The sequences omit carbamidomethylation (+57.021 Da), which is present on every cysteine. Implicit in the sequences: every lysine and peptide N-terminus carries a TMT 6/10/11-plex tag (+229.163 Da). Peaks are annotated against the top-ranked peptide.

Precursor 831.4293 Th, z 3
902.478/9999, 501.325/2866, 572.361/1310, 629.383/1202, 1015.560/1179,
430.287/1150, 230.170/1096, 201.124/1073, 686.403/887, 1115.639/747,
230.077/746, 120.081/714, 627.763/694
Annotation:
mz,ion
430.29,b2 +SI
501.33,b3 +A
572.36,b4 +A
629.38,b5 +G
686.40,b6 +G
902.48,b8 +TD
1015.56,b9 +I
230.08,y2-NH3
201.12,int(VT)
120.08,Imm-F
230.17,tag ion
Putative peptide: SIAAGGTDIVTVDGANVFTGGLNN
Match confidence: good
PTMs: only the fixed ones
Molecular formula: C104[13C]4H175N28[15N]O38
Precursor mass error: -3.9 ppm
Explained intensity: 94%
From protein: Serotransferrin (tfa, B8JL43)
Position in protein: 62-85
Residues the ladder does not order: S1-I2, T7-D8, V10-N24

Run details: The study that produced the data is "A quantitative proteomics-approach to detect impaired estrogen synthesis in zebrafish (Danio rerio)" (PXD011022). Sample from Danio rerio. The sample was digested using trypsin. Spectrometer: Q Exactive.